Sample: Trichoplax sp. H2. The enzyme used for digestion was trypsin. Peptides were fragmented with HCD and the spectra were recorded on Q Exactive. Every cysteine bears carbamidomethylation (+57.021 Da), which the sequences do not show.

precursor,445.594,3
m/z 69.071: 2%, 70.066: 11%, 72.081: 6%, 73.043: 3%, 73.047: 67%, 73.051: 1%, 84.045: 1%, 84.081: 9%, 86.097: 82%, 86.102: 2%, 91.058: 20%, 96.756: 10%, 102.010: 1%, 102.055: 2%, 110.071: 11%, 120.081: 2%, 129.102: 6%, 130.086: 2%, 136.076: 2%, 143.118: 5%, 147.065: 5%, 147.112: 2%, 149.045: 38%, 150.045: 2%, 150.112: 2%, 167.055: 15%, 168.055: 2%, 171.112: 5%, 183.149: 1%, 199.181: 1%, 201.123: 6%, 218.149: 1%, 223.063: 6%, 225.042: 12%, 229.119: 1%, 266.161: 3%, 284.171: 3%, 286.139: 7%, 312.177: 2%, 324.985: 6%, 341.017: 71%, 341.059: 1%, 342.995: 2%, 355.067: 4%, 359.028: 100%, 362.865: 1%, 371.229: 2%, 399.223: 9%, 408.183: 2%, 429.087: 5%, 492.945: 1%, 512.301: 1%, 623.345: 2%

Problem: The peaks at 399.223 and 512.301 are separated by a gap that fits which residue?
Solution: The spacing of 113.078 matches leucine or isoleucine (L/I), whose residue mass is 113.084.

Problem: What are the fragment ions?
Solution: 70.066 Imm-P | 84.045 Imm-E-H2O | 84.081 Imm-K-NH3 | 86.097 Imm-L/I | 102.055 Imm-E | 110.071 Imm-H | 129.102 y1-H2O | 130.086 y1-NH3 | 143.118 a2 | 147.112 y1 | 171.112 b2 | 266.161 y2-H2O | 284.171 y2 | 286.139 internal GLD | 312.177 y5 2+ | 371.229 a4 | 399.223 b4 | 512.301 b5 | 623.345 y5

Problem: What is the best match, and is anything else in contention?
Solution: IGLDLLSPIEHK
ID confidence: 0.99